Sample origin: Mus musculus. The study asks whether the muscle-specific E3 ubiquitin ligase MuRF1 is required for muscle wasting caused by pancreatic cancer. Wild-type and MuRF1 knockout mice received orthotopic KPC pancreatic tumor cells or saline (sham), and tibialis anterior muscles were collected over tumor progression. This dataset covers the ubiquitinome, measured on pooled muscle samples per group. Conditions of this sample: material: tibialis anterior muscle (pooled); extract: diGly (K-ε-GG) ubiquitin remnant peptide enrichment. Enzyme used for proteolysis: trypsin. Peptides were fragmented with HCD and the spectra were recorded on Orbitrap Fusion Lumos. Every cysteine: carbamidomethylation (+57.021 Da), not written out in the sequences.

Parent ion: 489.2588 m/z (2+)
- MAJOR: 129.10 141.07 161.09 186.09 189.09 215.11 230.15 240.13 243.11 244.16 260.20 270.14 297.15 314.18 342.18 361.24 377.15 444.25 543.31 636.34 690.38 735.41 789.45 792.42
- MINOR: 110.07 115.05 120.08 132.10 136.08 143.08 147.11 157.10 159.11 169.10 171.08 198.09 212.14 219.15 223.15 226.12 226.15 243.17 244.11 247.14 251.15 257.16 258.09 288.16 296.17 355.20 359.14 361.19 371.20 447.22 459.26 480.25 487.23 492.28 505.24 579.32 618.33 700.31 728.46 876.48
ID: GGAGVGSMTKI (confidence 0.99)
Share of listed intensity explained: 43% | Bond coverage: 9 of 10 | Source protein: Small ribosomal subunit protein eS19 (Rps19, Q9CZX8) | Position in protein: 68-78 | Cleavage: one end was not made by the enzyme
Fragment ions: y1 (132.10) | y2 (260.20) | y3 (361.24) | y4 (492.28) | y5 (579.32) | y6 (636.34) | y7 (735.41) | y8 (792.42) | b2 (115.05) | b3 (186.09) | b4 (243.11) | b5 (342.18) | y2-NH3 (243.17) | y6-H2O (618.33) | b9-H2O (700.31) | a4 (215.11) | a5 (314.18) | parent-H2O 2+ (480.25) | internal MTK (361.19) | internal GSMT (377.15)